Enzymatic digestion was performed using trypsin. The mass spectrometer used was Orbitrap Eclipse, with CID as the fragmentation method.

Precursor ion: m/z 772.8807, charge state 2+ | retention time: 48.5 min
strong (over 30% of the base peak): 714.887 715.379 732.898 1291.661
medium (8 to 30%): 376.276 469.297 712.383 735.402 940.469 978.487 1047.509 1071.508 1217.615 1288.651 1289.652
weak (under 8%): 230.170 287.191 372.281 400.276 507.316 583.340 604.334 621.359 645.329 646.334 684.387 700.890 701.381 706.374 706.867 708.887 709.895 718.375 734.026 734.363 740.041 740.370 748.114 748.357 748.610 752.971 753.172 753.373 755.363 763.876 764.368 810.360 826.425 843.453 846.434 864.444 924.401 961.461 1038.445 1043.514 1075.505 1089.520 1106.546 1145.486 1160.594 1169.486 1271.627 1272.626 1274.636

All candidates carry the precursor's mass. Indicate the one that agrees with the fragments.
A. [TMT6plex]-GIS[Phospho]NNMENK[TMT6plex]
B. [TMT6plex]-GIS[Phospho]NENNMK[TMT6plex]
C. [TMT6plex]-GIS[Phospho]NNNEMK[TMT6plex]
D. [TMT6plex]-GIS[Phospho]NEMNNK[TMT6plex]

B, sequence [TMT6plex]-GIS[Phospho]NENNMK[TMT6plex]. A count of matched b and y ions gives 7 for A, 13 for B, 9 for C and 9 for D.

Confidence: almost certain, 99%
Fragment assignments: 230.170 [cleaved tag]; 287.191 [b1]; 372.281 [a2]; 376.276 [y1]; 400.276 [b2]; 469.297 [b3-H3PO4]; 507.316 [y2]; 583.340 [b4-H3PO4]; 604.334 [y3-NH3]; 621.359 [y3]; 712.383 [b5-H3PO4]; 718.375 [y4-NH3]; 735.402 [y4]; 763.876 [parent-H2O++]; 764.368 [parent-NH3++]; 810.360 [b5]; 826.425 [b6-H3PO4]; 846.434 [y5-H2O]; 864.444 [y5]; 924.401 [b6]; 940.469 [b7-H3PO4]; 961.461 [y6-NH3]; 978.487 [y6]; 1038.445 [b7]; 1047.509 [y7-H3PO4]; 1071.508 [b8-H3PO4]; 1145.486 [y7]; 1160.594 [y8-H3PO4]; 1169.486 [b8]